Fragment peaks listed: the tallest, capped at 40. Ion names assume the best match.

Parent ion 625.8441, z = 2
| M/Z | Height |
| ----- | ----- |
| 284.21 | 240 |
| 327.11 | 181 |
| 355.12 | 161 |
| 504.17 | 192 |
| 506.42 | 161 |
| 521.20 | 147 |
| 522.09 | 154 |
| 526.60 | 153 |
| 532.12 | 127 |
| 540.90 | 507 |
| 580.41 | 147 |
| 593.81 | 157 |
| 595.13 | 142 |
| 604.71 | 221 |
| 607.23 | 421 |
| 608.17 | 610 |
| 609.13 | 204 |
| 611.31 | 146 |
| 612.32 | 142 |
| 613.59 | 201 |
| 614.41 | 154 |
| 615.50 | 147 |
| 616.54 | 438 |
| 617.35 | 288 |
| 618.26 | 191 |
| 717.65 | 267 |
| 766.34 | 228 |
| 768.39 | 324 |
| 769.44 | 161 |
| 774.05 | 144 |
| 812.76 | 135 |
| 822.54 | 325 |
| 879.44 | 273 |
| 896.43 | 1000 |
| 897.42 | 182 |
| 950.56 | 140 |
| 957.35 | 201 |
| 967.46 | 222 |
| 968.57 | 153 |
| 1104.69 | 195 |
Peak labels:
506.42 y4
768.39 y6 +FD
896.43 y8 +GA
967.46 y9 +A
540.90 y10^2+ +L
284.21 b3 +VAL
355.12 b4 +A
957.35 b10
1104.69 b11 +M(+15.99)
879.44 y8-NH3
327.11 a4
616.54 precursor-H2O^2+
769.44 y6 13C
897.42 y8 13C
968.57 y9 13C
Suggested sequence: VALAGAFDVLM(+15.99)K - 99%
Mods: oxidation on M11
Molecular formula: C57H95N13O16S
Calculated mass: 1249.6740 Da
Precursor error: -0.3 ppm
Intensity explained: 46%

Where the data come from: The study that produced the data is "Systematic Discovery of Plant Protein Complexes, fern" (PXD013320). Derived from Ceratopteris richardii. Sample details: run type: fraction series; material: frond extract; extract: native extract, size exclusion chromatography. The proteins had been digested by trypsin. Run on Orbitrap Fusion. Fragment masses are of low resolution, good to about 0.5 m/z.